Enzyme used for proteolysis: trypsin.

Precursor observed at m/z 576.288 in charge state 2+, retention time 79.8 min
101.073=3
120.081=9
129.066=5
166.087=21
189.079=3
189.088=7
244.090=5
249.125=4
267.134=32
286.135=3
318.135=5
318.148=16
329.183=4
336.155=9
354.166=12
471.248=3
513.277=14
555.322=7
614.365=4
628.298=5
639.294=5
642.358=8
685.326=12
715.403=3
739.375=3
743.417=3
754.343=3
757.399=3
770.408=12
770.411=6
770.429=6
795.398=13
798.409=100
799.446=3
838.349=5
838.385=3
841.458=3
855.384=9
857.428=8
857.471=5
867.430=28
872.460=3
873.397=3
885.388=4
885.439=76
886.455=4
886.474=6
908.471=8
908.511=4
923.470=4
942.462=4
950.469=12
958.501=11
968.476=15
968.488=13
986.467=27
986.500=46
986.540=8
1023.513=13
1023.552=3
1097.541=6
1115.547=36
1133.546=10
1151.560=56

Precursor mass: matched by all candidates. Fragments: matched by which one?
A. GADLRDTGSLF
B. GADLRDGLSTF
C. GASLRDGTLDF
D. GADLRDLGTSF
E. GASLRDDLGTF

Candidate B: GADLRDGLSTF. Matched b and y ion counts: 11 for A, 15 for B, 5 for C, 12 for D and 7 for E.

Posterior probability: 0.99
Annotated peaks:
a2 101.073
F immonium 120.081
b2 129.066
y1 166.087
int(ST) 189.088
b3 244.090
y2-H2O 249.125
y2 267.134
y3-H2O 336.155
y3 354.166
b5 513.277
b6 628.298
y6 639.294
b7 685.326
a8 770.411
y7 795.398
b8 798.409
b9-H2O 867.430
b9 885.439
y8 908.471
a10 958.501
b10-H2O 968.476
b10 986.500
y9 1023.513
precursor 1151.560